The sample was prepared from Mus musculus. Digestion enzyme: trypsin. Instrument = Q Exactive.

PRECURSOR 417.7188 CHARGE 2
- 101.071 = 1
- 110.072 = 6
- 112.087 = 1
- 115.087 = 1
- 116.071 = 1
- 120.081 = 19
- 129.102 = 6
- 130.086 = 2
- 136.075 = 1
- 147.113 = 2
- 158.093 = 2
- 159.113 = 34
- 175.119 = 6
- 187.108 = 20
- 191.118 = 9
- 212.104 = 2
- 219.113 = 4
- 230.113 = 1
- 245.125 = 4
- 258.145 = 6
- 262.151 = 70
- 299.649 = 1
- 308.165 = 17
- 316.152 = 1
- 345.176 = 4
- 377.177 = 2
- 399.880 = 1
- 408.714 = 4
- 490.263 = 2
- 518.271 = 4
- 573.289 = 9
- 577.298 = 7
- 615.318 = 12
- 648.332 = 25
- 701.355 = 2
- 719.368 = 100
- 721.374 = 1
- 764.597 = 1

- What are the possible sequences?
  Q(+0.98)KSIDSR [confident, 99%]

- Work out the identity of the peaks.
  262.151 y2
573.289 b5
577.298 y5
175.119 y1
258.145 b2
245.125 y2-NH3
345.176 b3
408.714 precursor-H2O++
158.093 y1-NH3
377.177 y3
490.263 y4
112.087 immonium R-NH3
316.152 internal SID

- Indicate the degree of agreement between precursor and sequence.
  The m/z should be 417.7194 in theory, so the error is -1.5 ppm.

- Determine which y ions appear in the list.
  y1, y2, y3, y4 and y5.

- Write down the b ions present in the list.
  b2, b3 and b5.

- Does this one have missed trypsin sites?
  The count is 1, after K2.